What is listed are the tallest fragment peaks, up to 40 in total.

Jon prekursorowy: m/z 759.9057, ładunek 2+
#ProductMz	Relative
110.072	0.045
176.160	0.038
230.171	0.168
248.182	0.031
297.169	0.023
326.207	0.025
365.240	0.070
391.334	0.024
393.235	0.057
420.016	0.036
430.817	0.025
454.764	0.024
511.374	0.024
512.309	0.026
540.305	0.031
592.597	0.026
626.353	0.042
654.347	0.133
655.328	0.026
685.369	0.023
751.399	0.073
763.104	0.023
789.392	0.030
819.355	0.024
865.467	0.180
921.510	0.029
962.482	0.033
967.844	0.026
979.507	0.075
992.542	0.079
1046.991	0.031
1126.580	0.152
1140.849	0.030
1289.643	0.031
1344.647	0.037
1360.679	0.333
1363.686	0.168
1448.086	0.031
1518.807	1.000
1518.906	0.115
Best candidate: (tmt)-YFNPIGAHASGR
Assignment confidence: very strong
Chemical formula: C66[13C]4H104N19[15N]O18 | Calculated monoisotopic mass: 1517.7942 Da | Precursor mass error: +1.7 ppm | Bond coverage: 7 of 11 | Protein match: UDP-glucose 4-epimerase (Gale, Q8R059) | Neutral mass: 1517.797 Da
Explained peaks:
* 655.33 = y7
* 865.47 = y9
* 979.51 = y10
* 1126.58 = y11
* 393.24 = b1
* 540.31 = b2
* 654.35 = b3
* 751.40 = b4
* 921.51 = b6
* 992.54 = b7
* 962.48 = y10-NH3
* 365.24 = a1
* 512.31 = a2
* 626.35 = a3
* 1518.81 = precursor
* 110.07 = Imm-H
* 230.17 = intact tag

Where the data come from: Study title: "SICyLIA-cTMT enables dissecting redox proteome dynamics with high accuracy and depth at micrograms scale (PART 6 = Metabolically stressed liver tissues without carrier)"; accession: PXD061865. The material is from Mus musculus. Sample details: strain: C57BL/6J background; material: liver; tmt channels: wild type and ob/ob mouse livers. Enzyme: trypsin. Instrument for these spectra: Orbitrap Fusion Lumos. Where isotope peaks gave a fragment's charge, it was converted to its singly charged m/z.